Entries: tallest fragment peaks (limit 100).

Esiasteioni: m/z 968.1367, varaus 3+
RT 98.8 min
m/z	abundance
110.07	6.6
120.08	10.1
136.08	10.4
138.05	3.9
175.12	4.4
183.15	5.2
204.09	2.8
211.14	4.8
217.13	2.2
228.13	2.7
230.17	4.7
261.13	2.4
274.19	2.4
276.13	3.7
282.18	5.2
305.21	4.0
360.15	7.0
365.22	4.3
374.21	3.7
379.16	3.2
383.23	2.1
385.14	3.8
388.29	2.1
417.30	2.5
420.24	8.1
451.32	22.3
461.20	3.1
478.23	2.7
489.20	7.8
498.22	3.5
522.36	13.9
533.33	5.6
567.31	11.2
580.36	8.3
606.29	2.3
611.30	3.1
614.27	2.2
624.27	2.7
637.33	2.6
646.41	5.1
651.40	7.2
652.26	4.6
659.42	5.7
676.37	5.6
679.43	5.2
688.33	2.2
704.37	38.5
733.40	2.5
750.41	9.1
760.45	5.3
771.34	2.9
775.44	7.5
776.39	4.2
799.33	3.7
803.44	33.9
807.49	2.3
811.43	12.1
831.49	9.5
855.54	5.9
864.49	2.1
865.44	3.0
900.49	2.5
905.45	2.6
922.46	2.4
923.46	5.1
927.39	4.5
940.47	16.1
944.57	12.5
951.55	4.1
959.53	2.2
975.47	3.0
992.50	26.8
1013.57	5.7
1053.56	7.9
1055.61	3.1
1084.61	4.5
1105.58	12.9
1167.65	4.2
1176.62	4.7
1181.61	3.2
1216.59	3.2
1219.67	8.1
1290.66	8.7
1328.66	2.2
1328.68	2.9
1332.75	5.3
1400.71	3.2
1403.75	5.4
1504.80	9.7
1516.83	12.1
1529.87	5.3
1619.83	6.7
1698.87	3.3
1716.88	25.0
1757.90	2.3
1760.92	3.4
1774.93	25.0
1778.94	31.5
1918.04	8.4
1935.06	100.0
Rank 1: QSYVQVAFPFDEYFQIEC(+57.02)EAK(+304.21) - very strong, 99%
Elemental formula: C128[13C]7H193N27[15N]2O40S; Theoretical neutral mass: 2901.3856 Da; Precursor mass error: +0.9 ppm; Matched intensity: 18%; Residues the ladder does not order: Q1-Y3, V6-A7, P9-Y13
Assigned peaks: 120.08 (imm F), 136.08 (imm Y), 305.21 (tag ion), 379.16 (b_3), 451.32 (y_1), 461.20 (b_4-NH3), 478.23 (b_4), 522.36 (y_2), 606.29 (b_5), 651.40 (y_3), 688.33 (b_6-NH3), 776.39 (b_7), 811.43 (y_4), 905.45 (b_8-H2O), 922.46 (y_5-H2O), 923.46 (b_8), 940.47 (y_5), 1053.56 (y_6), 1181.61 (y_7), 1328.68 (y_8)

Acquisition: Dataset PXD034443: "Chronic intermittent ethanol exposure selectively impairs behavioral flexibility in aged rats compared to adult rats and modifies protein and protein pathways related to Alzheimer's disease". The material is from Rattus norvegicus. The protein sample was treated with trypsin for digestion. Acquisition was done on Q Exactive HF.